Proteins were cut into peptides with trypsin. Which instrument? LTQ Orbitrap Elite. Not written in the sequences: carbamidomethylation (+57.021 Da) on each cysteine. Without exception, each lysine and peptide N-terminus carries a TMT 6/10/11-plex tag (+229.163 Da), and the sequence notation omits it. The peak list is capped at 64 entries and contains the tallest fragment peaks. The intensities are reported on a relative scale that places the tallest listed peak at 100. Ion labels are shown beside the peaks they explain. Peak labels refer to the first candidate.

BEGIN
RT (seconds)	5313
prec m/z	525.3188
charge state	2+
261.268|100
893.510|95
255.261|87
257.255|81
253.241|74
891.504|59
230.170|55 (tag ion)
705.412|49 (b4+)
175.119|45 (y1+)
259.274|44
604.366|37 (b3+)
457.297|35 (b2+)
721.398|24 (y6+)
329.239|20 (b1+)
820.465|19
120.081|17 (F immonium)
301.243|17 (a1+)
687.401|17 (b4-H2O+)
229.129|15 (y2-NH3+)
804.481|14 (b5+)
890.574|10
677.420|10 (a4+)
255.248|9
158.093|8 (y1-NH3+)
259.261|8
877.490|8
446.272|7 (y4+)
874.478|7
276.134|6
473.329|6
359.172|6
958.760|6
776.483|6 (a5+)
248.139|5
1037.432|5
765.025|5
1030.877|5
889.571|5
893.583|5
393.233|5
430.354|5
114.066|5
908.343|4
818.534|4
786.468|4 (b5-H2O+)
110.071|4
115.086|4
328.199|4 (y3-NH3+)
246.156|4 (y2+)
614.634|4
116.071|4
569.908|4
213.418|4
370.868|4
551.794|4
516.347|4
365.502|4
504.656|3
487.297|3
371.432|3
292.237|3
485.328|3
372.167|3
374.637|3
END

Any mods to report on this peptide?
The answer is no.

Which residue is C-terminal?
The residue is arginine (R).

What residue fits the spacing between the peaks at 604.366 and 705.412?
A residue mass of 101.048, that of threonine (T), matches the observed gap of 101.046.

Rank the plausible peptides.
VQFTVAR [confident]

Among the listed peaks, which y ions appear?
y1, y2, y4 and y6.

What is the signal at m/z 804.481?
The peak at m/z 804.481 belongs to b5+, i.e. the first 5 residues (VQFTV), charge 1+.